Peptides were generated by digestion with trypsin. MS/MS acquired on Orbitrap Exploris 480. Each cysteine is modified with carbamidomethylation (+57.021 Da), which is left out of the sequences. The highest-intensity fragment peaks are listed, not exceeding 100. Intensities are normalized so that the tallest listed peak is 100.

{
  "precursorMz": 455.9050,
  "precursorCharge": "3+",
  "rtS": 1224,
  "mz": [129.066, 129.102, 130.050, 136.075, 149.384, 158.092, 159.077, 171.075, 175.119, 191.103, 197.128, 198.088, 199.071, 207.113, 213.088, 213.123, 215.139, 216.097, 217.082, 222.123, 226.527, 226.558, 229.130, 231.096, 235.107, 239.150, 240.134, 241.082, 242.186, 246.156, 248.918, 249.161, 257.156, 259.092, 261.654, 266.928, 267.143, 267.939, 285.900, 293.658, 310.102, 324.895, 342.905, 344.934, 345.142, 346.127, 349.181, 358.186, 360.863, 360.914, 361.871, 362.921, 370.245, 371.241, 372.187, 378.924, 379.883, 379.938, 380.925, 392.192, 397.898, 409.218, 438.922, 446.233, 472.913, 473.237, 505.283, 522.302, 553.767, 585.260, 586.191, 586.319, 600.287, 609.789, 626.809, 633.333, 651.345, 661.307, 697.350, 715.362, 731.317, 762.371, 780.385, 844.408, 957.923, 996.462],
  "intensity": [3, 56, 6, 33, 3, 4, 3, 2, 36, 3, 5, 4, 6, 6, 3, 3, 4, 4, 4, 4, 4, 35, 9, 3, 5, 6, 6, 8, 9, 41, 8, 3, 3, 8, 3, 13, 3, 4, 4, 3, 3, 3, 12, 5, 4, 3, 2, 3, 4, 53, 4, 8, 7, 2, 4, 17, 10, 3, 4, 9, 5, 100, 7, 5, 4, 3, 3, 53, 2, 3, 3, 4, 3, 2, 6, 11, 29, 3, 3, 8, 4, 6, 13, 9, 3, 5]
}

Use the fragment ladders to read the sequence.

The precursor m/z of 455.9050 at charge 3+ translates to a neutral mass of 1364.693 Da.

y ions read from the C-terminal end; the starting point is water plus a proton (19.018):
y1 175.119: +156.101 = R
y2 246.156: +71.037 = A
y3 409.218: +163.062 = Y
y4 522.302: +113.084 = L/I
y5 651.345: +129.043 = E
y6 780.385: +129.040 = E
y8 996.462: +216.077 = maybe D + T, or E + S; order not shown
How far from the last y ion to MH+? 369.24 = an unassigned stretch

b ions: N-terminus first, starting mass one proton (1.007):
b2 242.186: +241.179 = maybe K + L/I; order not shown
b3 370.245: +128.059 = Q
b5 586.319: +216.074 = maybe D + T, or E + S; order not shown
b6 715.362: +129.043 = E
b7 844.408: +129.046 = E

The steps fix [gap 241.179]Q[gap 216.074]EELYAR, where a mass stands for residues that they leave open. Read L as L or I.

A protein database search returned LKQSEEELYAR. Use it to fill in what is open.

LK accounts for the 241.179 gap (calc. 241.179).
SE accounts for the 216.074 gap (calc. 216.075).
Calculated mass 1364.694 Da; observed 1364.693 Da.

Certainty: 99%
Assignments: 136.075 (imm(Y)) | 158.092 (y1-NH3) | 175.119 (y1) | 198.088 (internal QS-H2O) | 199.071 (internal SE-H2O) | 207.113 (internal YA-CO) | 216.097 (internal QS) | 217.082 (internal SE) | 229.130 (y2-NH3) | 231.096 (internal EE-CO) | 235.107 (internal YA) | 241.082 (internal EE-H2O) | 242.186 (b2) | 246.156 (y2) | 259.092 (internal EE) | 261.654 (y4++) | 345.142 (internal QSE) | 346.127 (internal SEE) | 349.181 (b6-H2O++) | 358.186 (b6++) | 370.245 (b3) | 392.192 (y3-NH3) | 409.218 (y3) | 473.237 (internal KQSE) | 522.302 (y4) | 586.319 (b5) | 626.809 (y10++) | 633.333 (y5-H2O) | 651.345 (y5) | 697.350 (b6-H2O) | 715.362 (b6) | 762.371 (y6-H2O) | 780.385 (y6) | 844.408 (b7) | 996.462 (y8)